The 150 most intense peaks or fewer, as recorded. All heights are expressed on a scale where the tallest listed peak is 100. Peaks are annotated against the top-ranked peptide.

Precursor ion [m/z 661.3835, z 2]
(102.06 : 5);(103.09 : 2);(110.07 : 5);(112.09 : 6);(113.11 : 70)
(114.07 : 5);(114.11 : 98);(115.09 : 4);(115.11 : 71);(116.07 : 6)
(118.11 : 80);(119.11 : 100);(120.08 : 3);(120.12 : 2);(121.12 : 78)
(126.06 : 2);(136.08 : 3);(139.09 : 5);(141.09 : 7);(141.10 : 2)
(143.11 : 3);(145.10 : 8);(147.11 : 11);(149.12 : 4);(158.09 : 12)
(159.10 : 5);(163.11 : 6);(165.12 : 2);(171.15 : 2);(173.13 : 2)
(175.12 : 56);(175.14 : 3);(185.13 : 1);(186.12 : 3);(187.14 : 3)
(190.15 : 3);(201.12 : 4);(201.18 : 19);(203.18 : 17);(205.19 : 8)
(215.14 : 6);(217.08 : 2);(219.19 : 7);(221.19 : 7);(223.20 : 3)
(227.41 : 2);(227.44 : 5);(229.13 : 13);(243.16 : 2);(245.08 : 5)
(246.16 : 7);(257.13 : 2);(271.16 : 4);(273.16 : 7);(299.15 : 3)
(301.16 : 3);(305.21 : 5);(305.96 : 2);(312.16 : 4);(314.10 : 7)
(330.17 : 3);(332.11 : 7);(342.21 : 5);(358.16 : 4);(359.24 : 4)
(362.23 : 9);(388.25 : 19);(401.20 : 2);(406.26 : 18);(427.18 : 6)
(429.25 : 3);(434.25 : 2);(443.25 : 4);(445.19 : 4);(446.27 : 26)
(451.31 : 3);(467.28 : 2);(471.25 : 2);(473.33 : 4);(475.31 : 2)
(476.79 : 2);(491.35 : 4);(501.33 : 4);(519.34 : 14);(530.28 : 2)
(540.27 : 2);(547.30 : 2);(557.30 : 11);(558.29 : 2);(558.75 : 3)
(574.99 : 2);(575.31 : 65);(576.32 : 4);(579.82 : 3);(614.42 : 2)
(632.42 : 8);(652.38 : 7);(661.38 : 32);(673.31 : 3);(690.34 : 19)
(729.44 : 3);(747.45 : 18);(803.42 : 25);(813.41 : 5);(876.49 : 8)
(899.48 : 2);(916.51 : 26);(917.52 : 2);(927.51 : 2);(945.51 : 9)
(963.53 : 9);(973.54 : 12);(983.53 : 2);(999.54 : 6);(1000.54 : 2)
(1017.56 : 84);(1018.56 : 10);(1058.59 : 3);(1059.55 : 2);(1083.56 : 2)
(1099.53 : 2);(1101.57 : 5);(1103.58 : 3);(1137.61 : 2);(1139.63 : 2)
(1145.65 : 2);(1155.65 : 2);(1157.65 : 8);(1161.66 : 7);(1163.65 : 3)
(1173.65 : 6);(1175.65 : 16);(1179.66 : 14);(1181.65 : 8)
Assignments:
* 175.12 = y1 +R
* 246.16 = y2 +A
* 359.24 = y3 +L
* 446.27 = y4 +S
* 575.31 = y5 +E
* 690.34 = y6 +D
* 803.42 = y7 +L
* 916.51 = y8 +L
* 406.26 = b1 +(itraq8)-T
* 519.34 = b2 +L
* 632.42 = b3 +L
* 747.45 = b4 +D
* 876.49 = b5 +E
* 963.53 = b6 +S
* 158.09 = y1-NH3
* 229.13 = y2-NH3
* 342.21 = y3-NH3
* 429.25 = y4-NH3
* 557.30 = y5-H2O
* 558.29 = y5-NH3
* 673.31 = y6-NH3
* 899.48 = y8-NH3
* 501.33 = b2-H2O
* 614.42 = b3-H2O
* 729.44 = b4-H2O
* 945.51 = b6-H2O
* 1058.59 = b7-H2O
* 491.35 = a2
* 652.38 = parent-H2O++
* 661.38 = parent++
* 173.13 = internal-SL-CO
* 185.13 = internal-LA
* 201.12 = internal-SL
* 217.08 = internal-ES
* 245.08 = internal-DE
* 312.16 = internal-ESL-H2O
* 314.10 = internal-DES-H2O
* 330.17 = internal-ESL
* 332.11 = internal-DES
* 358.16 = internal-LDE
* 401.20 = internal-ESLA
* 445.19 = internal-LDES
* 102.06 = imm(E)
* 112.09 = imm(R-NH3)
* 305.21 = tag ion
* 113.11 = reporter
* 114.11 = reporter
* 115.11 = reporter
* 118.11 = reporter
* 119.11 = reporter
* 120.12 = reporter
* 121.12 = reporter
* 576.32 = y5 isotope
Ranked matches:
#1 (itraq8)-TLLDESLAR - 0.99
Formula: C50[13C]7H100N15[15N]O19; Theoretical neutral mass: 1320.7556 Da; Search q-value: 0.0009

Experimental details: Sample species: Capra hircus. Experimental condition: strain: Anhui white goat; material: ovary; itraq mix: prepubertal and pubertal ovaries. Peptides were generated by digestion with trypsin. Mass spectrometer: Q Exactive HF.